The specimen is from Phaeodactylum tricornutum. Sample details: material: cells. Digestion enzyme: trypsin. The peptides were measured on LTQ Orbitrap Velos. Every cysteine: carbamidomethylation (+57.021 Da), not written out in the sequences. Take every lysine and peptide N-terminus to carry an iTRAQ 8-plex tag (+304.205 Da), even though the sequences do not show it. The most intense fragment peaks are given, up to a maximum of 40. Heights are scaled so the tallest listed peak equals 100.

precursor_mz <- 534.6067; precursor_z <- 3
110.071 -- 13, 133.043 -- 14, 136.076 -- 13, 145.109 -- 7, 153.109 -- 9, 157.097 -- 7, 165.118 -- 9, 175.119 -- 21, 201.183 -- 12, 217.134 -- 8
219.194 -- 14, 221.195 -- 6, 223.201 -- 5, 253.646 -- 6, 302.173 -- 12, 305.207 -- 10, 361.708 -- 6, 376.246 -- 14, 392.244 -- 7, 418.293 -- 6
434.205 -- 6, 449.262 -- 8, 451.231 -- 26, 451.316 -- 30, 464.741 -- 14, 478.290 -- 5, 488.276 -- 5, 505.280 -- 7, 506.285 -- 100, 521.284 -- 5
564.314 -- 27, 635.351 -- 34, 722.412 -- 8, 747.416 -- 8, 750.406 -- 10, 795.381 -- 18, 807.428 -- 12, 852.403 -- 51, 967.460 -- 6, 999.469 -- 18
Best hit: SGGPFGCAIFER
ID confidence: 99%
Mods: only the fixed ones
Elemental formula: C64[13C]7H108N19[15N]O20S
Precursor error: +0.5 ppm
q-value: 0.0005
Protein: CMP/dCMP-type deaminase domain-containing protein (PTTT1_LOCUS38889, A0A8J9TIN6)
Organism: Phaeodactylum tricornutum
Precursor neutral mass: 1600.798 Da
Order not fixed by the main ion series: F10-E11
Fragment matches:
y1: 175.119
y3: 451.231
y4: 564.314
y5: 635.351
y6: 795.381
y7: 852.403
y8: 999.469
b1: 392.244
b2: 449.262
b3: 506.285
b5: 750.406
b6: 807.428
b7: 967.460
y3-17: 434.205
b3-18: 488.276
a3: 478.290
a5: 722.412
imm C(cam): 133.043